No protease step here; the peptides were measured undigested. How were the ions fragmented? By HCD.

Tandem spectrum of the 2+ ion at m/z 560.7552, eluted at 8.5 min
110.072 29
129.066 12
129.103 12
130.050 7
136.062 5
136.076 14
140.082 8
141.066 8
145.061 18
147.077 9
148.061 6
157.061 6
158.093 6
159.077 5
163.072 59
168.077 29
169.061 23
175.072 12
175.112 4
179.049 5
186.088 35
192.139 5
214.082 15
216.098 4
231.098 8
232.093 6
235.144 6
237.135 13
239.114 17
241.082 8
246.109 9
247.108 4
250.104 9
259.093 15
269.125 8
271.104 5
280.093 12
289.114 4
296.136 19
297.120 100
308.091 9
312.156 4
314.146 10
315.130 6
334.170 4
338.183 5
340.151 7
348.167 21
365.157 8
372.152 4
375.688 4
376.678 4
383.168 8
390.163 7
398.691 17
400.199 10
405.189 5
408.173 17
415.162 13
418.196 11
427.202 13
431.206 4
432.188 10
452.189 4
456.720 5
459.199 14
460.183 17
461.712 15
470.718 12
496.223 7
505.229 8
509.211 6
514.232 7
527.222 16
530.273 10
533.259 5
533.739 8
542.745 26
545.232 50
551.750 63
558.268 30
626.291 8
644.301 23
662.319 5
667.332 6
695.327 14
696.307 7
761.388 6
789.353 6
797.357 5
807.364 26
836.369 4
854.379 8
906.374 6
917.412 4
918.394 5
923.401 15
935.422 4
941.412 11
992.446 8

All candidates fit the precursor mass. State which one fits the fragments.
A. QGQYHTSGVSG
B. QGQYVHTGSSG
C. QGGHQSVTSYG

Option B: QGQYVHTGSSG. Matched b and y ions stand at 7 for A, 10 for B and 3 for C.

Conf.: very high
Peak labels:
110.072 → H immonium
136.076 → Y immonium
141.066 → internal TG-H2O
145.061 → y2-H2O+
147.077 → internal SS-CO
157.061 → internal SS-H2O
158.093 → a2+
159.077 → internal TG
163.072 → y2+
168.077 → b2-H2O+
169.061 → b2-NH3+
175.072 → internal SS
186.088 → b2+
232.093 → y3-H2O+
237.135 → internal VH
239.114 → internal HT
246.109 → internal TGS
250.104 → y3+
289.114 → y4-H2O+
296.136 → b3-H2O+
297.120 → b3-NH3+
314.146 → b3+
338.183 → internal VHT
348.167 → b6-H2O++
383.168 → internal HTGS
390.163 → y5-H2O+
398.691 → b7-H2O++
400.199 → internal YVH
408.173 → y5+
427.202 → b8-H2O++
459.199 → b4-H2O+
460.183 → b4-NH3+
470.718 → b9-H2O++
514.232 → b10-H2O++
527.222 → y6-H2O+
545.232 → y6+
551.750 → parent-H2O++
558.268 → b5-H2O+
626.291 → y7-H2O+
644.301 → y7+
695.327 → b6-H2O+
696.307 → b6-NH3+
789.353 → y8-H2O+
797.357 → b7-NH3+
807.364 → y8+
854.379 → b8-NH3+
917.412 → y9-H2O+
918.394 → y9-NH3+
935.422 → y9+
941.412 → b9-NH3+
992.446 → y10+